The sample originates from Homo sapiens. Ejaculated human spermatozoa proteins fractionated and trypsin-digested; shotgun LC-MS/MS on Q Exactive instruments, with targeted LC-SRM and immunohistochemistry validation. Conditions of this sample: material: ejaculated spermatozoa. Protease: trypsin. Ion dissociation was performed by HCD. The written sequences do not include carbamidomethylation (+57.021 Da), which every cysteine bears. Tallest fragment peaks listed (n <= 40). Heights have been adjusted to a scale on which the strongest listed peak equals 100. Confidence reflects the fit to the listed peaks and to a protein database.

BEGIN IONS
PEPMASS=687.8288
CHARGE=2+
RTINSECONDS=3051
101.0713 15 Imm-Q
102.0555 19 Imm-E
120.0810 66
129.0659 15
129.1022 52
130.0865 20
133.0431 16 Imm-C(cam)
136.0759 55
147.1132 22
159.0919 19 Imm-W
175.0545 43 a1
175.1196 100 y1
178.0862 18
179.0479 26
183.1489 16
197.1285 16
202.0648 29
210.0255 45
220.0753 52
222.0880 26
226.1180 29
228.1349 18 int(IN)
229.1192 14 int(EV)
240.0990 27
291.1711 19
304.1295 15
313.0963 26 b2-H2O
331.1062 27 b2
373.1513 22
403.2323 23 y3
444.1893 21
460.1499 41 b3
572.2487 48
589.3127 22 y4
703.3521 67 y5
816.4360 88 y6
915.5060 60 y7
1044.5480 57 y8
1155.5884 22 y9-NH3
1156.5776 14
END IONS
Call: (+42.01)-CQEVINWLDR
Estimated probability: 99%
Other contenders: n/a
Molecular formula: C59H91N17O19S; Theoretical neutral mass: 1373.6398 Da; Precursor error: +2.4 ppm; Backbone bonds with an ion: 7 of 9; Protein match: Heat shock-related 70 kDa protein 2 (HSPA2, P54652); Position in protein: 577-586; Organism: Homo sapiens; Stretches of unproven order: C1-Q2, L8-D9